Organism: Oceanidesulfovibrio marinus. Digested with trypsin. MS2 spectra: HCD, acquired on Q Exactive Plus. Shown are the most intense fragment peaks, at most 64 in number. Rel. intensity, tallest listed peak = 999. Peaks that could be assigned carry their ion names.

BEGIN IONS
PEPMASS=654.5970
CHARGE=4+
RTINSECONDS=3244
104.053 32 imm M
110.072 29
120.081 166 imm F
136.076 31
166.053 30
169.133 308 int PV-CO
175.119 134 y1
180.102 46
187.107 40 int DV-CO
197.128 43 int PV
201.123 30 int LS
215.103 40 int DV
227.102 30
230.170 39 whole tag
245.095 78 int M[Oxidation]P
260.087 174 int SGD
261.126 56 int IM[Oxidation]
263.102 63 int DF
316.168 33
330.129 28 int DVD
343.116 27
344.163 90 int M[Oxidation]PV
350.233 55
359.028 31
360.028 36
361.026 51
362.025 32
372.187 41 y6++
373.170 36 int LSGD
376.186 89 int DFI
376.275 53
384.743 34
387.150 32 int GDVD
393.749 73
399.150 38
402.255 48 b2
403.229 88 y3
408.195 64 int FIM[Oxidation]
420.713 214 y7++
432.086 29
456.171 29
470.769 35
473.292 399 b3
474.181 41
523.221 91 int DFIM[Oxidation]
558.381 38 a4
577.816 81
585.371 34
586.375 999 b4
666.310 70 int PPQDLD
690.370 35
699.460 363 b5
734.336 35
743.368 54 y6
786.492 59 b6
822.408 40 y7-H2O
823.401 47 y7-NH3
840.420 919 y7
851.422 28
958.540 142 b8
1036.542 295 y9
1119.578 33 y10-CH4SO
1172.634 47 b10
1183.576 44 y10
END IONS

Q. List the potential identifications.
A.
1. [TMT6plex]-TAALLSGDVDFIM[Oxidation]PVPPQDLDR | very high

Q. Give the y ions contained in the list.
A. y1, y3, y6, y7, y9 and y10.

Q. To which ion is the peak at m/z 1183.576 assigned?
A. Identity of m/z 1183.576: y10 - the last 10 residues (MPVPPQDLDR), charge 1+.

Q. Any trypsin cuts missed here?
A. The peptide contains none.

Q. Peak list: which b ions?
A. b2, b3, b4, b5, b6, b8 and b10.